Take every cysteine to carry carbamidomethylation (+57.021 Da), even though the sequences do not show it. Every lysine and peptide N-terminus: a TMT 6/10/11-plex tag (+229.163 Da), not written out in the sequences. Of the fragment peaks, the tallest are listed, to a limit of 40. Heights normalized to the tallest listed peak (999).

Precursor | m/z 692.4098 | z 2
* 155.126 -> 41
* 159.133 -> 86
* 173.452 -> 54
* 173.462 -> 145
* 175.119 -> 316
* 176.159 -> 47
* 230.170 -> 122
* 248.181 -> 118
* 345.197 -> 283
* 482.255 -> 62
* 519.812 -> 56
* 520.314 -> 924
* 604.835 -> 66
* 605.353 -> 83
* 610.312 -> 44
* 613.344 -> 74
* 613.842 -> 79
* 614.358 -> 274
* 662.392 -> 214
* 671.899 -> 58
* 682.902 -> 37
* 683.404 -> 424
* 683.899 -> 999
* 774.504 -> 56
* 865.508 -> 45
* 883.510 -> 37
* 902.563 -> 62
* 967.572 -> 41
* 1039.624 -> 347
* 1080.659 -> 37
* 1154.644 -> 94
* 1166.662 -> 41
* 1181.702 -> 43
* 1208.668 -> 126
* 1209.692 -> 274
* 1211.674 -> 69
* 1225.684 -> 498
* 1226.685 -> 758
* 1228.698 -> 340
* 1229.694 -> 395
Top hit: DHQKLER
Assignment confidence: 0.99
Modified residues: only the fixed ones
Molecular formula: C54[13C]8H104N16[15N]2O17
Calculated mass: 1382.8036 Da
Intensity explained: 52%
Cleavages seen: 6 of 6
Order not shown by the fragments: none
Annotated peaks: 175.12 = y1 | 230.17 = tag ion | 345.20 = b1 | 482.26 = b2 | 520.31 = y6 2+ | 605.35 = b6 2+ | 610.31 = b3 | 683.40 = precursor-H2O 2+ | 683.90 = precursor-NH3 2+ | 774.50 = y4 | 902.56 = y5 | 967.57 = b4 | 1039.62 = y6 | 1080.66 = b5 | 1181.70 = a6 | 1209.69 = b6

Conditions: The analysed material came from Homo sapiens. The sample: material: sperm from semen; clinical group: normal. Protein digestion was performed with trypsin. Spectra from Orbitrap Fusion, fragmentation method HCD.